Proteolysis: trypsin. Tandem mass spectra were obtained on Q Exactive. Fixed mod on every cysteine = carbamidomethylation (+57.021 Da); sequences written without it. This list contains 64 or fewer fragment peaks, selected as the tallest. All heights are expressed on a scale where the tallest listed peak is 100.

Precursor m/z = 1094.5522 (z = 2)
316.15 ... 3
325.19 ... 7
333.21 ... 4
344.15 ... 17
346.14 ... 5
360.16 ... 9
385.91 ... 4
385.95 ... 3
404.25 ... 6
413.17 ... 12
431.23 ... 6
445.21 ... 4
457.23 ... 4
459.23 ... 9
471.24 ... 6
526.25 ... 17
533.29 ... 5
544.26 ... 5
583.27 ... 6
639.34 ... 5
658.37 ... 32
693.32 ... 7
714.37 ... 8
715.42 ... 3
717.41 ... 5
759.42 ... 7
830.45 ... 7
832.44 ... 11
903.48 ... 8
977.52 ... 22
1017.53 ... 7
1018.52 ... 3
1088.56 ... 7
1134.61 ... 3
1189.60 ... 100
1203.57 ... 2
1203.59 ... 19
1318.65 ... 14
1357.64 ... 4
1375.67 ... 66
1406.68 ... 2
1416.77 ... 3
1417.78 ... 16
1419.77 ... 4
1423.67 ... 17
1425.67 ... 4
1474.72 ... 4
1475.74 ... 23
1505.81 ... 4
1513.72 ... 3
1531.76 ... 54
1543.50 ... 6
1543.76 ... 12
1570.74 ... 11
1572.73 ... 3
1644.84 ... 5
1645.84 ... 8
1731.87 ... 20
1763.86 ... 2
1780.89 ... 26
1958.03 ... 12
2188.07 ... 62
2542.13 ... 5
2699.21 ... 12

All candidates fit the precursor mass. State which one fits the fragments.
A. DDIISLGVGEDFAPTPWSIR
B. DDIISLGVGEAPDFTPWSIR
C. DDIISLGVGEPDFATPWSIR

Best fit: C
Ion types: b and y; matched: 14 for A, 14 for B and 16 for C.

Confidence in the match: 99%
Labelled peaks: y10 = 1189.60 | y12 = 1375.67 | y14 = 1531.76 | y5 = 658.37 | y8 = 977.52 | y16 = 1731.87 | b3 = 344.15 | b5-H2O = 526.25 | y11 = 1318.65 | y18 = 1958.03 | internal PDF = 360.16 | b7 = 714.37 | y15 13C = 1645.84 | y7 = 830.45 | y6 = 759.42 | b6-H2O = 639.34 | y15 = 1644.84 | b5 = 544.26 | y13 = 1474.72 | b4 = 457.23 | y12-H2O = 1357.64 | a3 = 316.15